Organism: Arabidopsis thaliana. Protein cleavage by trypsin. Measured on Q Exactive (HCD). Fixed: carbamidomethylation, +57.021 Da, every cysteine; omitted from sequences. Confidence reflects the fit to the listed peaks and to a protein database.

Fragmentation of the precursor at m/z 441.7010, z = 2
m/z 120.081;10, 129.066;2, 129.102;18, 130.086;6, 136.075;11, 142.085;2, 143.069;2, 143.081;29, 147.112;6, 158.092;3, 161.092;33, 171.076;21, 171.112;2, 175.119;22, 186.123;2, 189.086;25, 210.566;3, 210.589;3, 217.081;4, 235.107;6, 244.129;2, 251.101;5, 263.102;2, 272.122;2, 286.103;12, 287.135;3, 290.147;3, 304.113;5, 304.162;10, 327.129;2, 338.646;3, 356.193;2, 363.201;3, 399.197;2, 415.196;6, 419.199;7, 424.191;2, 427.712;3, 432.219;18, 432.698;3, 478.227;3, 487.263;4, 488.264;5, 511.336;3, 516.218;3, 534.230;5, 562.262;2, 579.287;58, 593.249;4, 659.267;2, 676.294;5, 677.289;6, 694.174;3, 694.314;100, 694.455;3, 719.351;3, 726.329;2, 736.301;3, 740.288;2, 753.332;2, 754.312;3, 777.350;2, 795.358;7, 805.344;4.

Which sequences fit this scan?
STDFQER
Assignment confidence: 99%

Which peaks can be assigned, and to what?
175.119 → y1 +R
304.162 → y2 +E
432.219 → y3 +Q
579.287 → y4 +F
290.147 → y4++
694.314 → y5 +D
795.358 → y6 +T
189.086 → b2 +ST
304.113 → b3 +D
158.092 → y1-NH3
287.135 → y2-NH3
415.196 → y3-NH3
562.262 → y4-NH3
677.289 → y5-NH3
777.350 → y6-H2O
171.076 → b2-H2O
286.103 → b3-H2O
161.092 → a2
432.698 → precursor-H2O++
217.081 → int. TD
235.107 → int. DF-CO
263.102 → int. DF
120.081 → imm(F)

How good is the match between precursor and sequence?
Taking 441.7012 as the calculated m/z, the error equals -0.5 ppm.

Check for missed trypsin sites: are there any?
There are none.